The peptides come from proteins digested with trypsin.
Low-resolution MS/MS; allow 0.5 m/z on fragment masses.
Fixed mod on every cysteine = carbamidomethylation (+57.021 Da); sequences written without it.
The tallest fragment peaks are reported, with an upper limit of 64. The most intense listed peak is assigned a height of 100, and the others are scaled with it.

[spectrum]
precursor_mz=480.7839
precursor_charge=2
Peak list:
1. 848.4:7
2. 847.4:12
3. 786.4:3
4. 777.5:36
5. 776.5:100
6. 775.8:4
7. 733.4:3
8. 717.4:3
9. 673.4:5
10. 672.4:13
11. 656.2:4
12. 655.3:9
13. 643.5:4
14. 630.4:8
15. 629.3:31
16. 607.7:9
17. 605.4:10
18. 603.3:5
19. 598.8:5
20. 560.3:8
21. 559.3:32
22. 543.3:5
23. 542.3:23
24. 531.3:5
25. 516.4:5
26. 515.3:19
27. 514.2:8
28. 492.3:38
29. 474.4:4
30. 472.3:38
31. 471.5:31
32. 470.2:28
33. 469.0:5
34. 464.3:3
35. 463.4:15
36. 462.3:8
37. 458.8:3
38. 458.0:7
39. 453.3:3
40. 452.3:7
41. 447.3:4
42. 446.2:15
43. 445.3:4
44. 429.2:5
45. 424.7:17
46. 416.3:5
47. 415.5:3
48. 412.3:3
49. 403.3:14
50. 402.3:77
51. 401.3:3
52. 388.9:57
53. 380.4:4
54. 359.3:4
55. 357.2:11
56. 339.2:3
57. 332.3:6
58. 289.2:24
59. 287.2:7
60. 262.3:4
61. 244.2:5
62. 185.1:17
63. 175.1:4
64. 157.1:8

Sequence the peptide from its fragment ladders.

With m/z 480.7839 and charge 2+, the precursor has a neutral mass of 959.553 Da.

The y series is read from the C-terminus and starts from water plus a proton (19.018):
y1 175.1: +156.1 = R
y2 289.2: +114.1 = N
y3 402.3: +113.1 = L/I
y4 515.3: +113.0 = L/I
y5 629.3: +114.0 = N
y6 776.5: +147.2 = F
y7 847.4: +70.9 = A
From the final y ion to the full peptide (MH+): 113.2 = L/I

b series, read from the N-terminus, beginning at a proton (1.007):
b2 185.1: +184.1 = maybe A + L/I, or P + S; order not shown
b3 332.3: +147.2 = F
b4 446.2: +113.9 = N
b5 559.3: +113.1 = L/I
b6 672.4: +113.1 = L/I
b7 786.4: +114.0 = N
The whole peptide (MH+ - H2O) lies 156.1 above the last b ion, matching R

The assignment is IAFNILNR, and calculation gives its mass as 959.555 Da. Caveat: nothing in these steps tells L from I.

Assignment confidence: 0.99
Fragment matches: a2 or y1-H2O (157.1) | y1 (175.1) | b2 (185.1) | y2 (289.2) | b3 (332.3) | y6++ (388.9) | y3 (402.3) | y3 iso1 (403.3) | y7++ (424.7) | b4-NH3 (429.2) | b4 (446.2) | b4 iso1 (447.3) | prec-H2O++ (471.5) | y4 (515.3) | y4 iso1 (516.4) | a5 (531.3) | b5-NH3 (542.3) | b5-NH3 iso1 (543.3) | b5 (559.3) | b5 iso1 (560.3) | y5 (629.3) | y5 iso1 (630.4) | b6 (672.4) | b6 iso1 (673.4) | y6 (776.5) | y6 iso1 (777.5) | b7 (786.4) | y7 (847.4) | y7 iso1 (848.4)